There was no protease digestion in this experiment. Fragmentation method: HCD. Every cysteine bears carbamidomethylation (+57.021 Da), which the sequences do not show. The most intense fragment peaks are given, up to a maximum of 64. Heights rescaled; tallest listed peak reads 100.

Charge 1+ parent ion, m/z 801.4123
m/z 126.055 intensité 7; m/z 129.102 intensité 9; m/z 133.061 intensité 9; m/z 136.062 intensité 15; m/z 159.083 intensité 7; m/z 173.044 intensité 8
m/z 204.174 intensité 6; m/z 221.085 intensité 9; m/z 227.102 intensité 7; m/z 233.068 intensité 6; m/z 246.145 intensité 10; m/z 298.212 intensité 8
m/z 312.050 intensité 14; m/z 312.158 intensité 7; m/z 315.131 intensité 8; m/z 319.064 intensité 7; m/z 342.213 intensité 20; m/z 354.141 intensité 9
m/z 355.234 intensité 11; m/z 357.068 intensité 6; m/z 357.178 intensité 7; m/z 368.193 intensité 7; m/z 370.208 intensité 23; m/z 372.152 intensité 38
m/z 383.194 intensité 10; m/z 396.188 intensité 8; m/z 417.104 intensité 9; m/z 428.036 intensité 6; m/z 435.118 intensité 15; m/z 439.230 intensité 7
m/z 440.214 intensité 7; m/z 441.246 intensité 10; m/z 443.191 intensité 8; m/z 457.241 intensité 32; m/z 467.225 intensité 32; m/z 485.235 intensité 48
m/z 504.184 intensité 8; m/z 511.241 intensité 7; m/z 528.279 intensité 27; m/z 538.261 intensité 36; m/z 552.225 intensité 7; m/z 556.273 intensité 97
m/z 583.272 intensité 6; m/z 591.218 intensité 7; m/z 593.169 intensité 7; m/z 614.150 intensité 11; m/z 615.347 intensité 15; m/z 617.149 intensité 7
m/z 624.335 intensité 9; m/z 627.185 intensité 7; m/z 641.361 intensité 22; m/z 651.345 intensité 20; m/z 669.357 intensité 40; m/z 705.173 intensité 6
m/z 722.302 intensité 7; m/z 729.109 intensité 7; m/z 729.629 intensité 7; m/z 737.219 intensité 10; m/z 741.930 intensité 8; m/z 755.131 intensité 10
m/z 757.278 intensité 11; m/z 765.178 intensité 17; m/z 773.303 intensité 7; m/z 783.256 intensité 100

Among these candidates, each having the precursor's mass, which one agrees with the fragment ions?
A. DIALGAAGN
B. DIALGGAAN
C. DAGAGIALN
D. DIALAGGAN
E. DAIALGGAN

Option C, DAGAGIALN.

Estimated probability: 0.99
Explained peaks:
y1: 133.061
y2: 246.145
int. IAL: 298.212
b4: 315.131
b5-H2O: 354.141
int. GIAL: 355.234
b5: 372.152
a6: 457.241
b6-H2O: 467.225
b6: 485.235
a7: 528.279
b7-H2O: 538.261
b7: 556.273
y7: 615.347
a8: 641.361
b8-H2O: 651.345
b8: 669.357